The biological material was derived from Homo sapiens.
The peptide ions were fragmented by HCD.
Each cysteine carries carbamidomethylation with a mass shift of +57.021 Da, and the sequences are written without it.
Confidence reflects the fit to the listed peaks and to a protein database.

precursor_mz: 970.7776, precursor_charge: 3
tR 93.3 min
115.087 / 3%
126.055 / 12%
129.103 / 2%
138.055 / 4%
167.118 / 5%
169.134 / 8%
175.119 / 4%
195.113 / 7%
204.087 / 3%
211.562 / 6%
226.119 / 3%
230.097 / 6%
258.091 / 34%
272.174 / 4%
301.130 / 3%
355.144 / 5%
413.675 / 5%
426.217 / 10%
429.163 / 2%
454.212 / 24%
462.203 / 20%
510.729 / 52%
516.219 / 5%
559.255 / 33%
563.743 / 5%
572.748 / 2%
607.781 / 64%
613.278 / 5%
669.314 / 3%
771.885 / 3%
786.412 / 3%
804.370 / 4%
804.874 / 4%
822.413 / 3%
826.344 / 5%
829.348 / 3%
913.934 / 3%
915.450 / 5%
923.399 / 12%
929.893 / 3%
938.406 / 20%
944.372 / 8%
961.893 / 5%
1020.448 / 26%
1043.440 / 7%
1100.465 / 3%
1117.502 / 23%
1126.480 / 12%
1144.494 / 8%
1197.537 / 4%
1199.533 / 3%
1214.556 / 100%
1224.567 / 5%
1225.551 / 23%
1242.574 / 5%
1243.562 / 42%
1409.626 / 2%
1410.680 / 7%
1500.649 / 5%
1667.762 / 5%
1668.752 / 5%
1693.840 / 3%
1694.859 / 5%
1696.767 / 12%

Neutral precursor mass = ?
It is 2909.311 Da, since (m/z − 1.00728) × 3 gives that value.

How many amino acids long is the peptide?
Length: 25 residues.

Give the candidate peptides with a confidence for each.
HYTNPSQ(deam)DVTVPCPVPPPPPCCHPR
Estimated probability: 0.98
Lower-ranked matches: none in contention

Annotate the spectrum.
y1 (175.119); y2 (272.174); y6 (826.344); y6 2+ (413.675); y7 (923.399); y7 2+ (462.203); y8 (1020.448); y8 2+ (510.729); y9 (1117.502); y9 2+ (559.255); y10 (1214.556); y10 2+ (607.781); y12 (1410.680); y14 (1667.762); b2 (301.130); b4 (516.219); b5 (613.278); b7 (829.348); b8 (944.372); b9 (1043.440); b10 (1144.494); b10 2+ (572.748); b11 (1243.562); b13 (1500.649); b15 (1696.767); y10-NH3 (1197.537); b10-H2O (1126.480); b10-H2O 2+ (563.743); b11-H2O (1225.551); internal-PP-CO (167.118); internal-PP (195.113); internal-PC-CO (230.097); internal-PC (258.091); internal-PCP (355.144); internal-PSQ(deam)D (429.163); internal-VPCP (454.212); y14 isotope (1668.752)

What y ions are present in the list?
y1, y2, y6, y7, y8, y9, y10, y12 and y14.

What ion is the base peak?
That's y10 at m/z 1214.556, in other words the last 10 residues (PPPPPCCHPR), charge 1+.

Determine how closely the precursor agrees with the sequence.
Taking 970.7755 as the calculated m/z, the error equals +2.1 ppm.